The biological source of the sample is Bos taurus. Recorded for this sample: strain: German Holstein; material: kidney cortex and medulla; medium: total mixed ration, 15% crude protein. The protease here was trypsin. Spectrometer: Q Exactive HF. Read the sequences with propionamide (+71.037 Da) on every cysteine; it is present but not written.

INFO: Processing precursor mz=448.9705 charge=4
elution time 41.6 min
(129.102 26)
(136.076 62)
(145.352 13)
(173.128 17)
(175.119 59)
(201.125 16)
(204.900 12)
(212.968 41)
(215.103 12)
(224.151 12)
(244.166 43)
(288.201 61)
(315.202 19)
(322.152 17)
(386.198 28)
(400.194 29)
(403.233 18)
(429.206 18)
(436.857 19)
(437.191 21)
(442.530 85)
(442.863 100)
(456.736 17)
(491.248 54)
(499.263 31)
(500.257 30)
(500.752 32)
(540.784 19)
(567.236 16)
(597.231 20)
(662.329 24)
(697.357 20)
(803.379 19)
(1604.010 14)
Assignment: NRLDYHISVQNMM[+15.9949]R (confidence 75%) or NRLDYHISVQNM[+15.9949]MR (confidence 25%)
Neutral mass: 1791.853 Da
Peaks accounted for under the best match: 136.076 imm Y, 175.119 y1, 322.152 y2, 400.194 b6^2, 456.736 b7^2, 491.248 b12^3, 499.263 b4, 500.257 b8^2, 540.784 b9-H2O^2, 567.236 y4, 662.329 b5